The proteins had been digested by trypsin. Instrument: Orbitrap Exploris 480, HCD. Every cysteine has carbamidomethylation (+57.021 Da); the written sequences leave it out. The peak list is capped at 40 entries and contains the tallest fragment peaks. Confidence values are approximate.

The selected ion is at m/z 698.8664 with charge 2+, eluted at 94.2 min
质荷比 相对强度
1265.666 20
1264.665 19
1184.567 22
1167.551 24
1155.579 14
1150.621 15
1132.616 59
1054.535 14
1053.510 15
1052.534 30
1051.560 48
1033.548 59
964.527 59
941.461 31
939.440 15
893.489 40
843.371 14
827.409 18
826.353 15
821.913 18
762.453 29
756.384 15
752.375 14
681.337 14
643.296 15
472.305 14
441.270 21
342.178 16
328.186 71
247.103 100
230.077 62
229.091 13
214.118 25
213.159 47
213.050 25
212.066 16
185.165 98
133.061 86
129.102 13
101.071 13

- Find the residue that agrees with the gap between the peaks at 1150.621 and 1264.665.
  That is a gap of 114.044, so it matches asparagine (N) (residue mass 114.043).

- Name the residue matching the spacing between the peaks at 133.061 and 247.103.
  The gap comes to 114.042. The residue that fits is asparagine (N), residue mass 114.043.

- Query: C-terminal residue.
  That is asparagine (N).

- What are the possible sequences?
  VLDLIAHMASVNN, near certain, 99%

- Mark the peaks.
  y1 = 133.061 | a2 = 185.165 | b2 = 213.159 | y2-H2O = 229.091 | y2-NH3 = 230.077 | y2 = 247.103 | b3 = 328.186 | b4 = 441.270 | b7 = 762.453 | y8-NH3 = 826.353 | y8 = 843.371 | b8 = 893.489 | y9-NH3 = 939.440 | b9 = 964.527 | b10-H2O = 1033.548 | b10 = 1051.560 | b11-H2O = 1132.616 | b11 = 1150.621 | y11-NH3 = 1167.551 | y11 = 1184.567 | b12 = 1264.665 | b12 13C = 1265.666
Likely also present: VNQIGSLTETLNAIEMAHR/3 at m/z 699.70, with b2 = 214.118 | b3 = 342.178 | y5 = 643.296 | y6 = 756.384 | y8 = 941.461